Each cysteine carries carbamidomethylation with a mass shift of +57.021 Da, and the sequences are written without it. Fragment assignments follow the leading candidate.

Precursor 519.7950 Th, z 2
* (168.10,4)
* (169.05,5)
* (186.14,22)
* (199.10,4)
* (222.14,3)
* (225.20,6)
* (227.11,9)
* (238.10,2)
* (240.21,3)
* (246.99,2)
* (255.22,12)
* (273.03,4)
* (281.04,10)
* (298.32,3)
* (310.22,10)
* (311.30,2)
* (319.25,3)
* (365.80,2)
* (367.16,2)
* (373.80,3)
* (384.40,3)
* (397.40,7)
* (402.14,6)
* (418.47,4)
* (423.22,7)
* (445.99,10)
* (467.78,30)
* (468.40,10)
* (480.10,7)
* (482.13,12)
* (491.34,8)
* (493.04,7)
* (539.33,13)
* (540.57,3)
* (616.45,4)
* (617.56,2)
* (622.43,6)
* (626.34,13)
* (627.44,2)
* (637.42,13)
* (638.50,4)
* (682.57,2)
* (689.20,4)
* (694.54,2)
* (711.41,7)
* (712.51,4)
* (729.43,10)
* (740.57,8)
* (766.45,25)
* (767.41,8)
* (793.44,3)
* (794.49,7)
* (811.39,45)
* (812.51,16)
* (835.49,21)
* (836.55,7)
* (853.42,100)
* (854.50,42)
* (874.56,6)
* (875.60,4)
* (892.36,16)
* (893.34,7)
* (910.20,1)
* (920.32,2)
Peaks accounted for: 168.10 -> b2-18 | 169.05 -> b2-17 | 186.14 -> b2 | 255.22 -> b3-18 | 310.22 -> y2 | 319.25 -> y5^2 | 402.14 -> b4 | 423.22 -> y3 | 491.34 -> y8^2 | 616.45 -> b6 | 617.56 -> b6 isotope | 637.42 -> y5 | 638.50 -> y5 isotope | 711.41 -> b7-18 | 729.43 -> b7 | 766.45 -> y6 | 767.41 -> y6 isotope | 835.49 -> y7-18 | 853.42 -> y7 | 854.50 -> y7 isotope | 874.56 -> b8-18 | 892.36 -> b8 | 893.34 -> b8 isotope
Sequence: GKSQ(deam)TILYK (prob. 99%)
Chemical formula: C47H79N11O15
Theoretical neutral mass: 1037.5757 Da
Intensity explained: 54%
Backbone bonds with an ion: 7 of 8
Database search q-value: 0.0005
Protein: Small ribosomal subunit protein uS7 (rpsG, P21469)
Location: 37-45
Protein's organism: Bacillus subtilis
Order taken from the database: T5-I6

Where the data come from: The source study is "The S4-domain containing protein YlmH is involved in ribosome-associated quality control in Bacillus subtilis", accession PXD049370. Sample source (organism): Bacillus subtilis subsp. subtilis str. 168. Protease for the digest: trypsin. Spectra were acquired on Q Exactive Plus. Fragment masses are of low resolution, good to about 0.5 m/z.